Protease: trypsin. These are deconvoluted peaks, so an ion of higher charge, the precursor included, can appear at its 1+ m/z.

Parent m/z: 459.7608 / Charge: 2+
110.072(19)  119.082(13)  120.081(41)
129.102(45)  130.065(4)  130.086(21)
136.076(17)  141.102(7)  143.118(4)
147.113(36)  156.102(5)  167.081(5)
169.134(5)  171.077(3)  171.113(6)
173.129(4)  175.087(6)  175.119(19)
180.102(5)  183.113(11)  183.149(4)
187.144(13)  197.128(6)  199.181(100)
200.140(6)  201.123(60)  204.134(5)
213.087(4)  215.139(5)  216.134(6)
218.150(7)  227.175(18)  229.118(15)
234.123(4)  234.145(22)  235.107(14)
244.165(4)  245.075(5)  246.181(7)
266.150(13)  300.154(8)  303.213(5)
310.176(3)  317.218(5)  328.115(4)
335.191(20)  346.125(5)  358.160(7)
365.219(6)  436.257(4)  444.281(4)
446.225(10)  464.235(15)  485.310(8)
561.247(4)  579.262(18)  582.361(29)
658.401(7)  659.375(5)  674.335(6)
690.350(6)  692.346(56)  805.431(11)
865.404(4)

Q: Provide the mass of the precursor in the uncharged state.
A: From (m/z − 1.00728) × 2 we get 917.507 Da.

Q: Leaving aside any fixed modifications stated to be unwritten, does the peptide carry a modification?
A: No modification to report.

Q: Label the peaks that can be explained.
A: a2 199.181; int(LD-CO) 201.123; y6 692.346; y1-H2O 129.102; y1 147.113; y2 234.145; y1-NH3 130.086; y3 335.191; y5 579.262; b2 227.175; y4 464.235; int(LD) 229.118; y7 805.431; y4-H2O 446.225; int(LDE) 358.160; y2-H2O 216.134; y6-H2O 674.335; int(DE) 245.075; int(DET) 346.125; int(DET-H2O) 328.115; y5-H2O 561.247

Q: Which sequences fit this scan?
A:
1. LILDETSK, probability 0.99

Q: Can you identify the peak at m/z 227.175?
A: m/z 227.175 = b2; the first 2 residues (LI), charge 1+.

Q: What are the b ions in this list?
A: b2.

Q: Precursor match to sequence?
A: The mass error is +0.1 ppm, as the calculated m/z is 459.7608.

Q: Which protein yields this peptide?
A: Proliferation-associated protein 2G4 (LOC118268095, A0A2H1WJA6, Spodoptera frugiperda), residues 54 to 61; it is shared, with other genes numbering 1.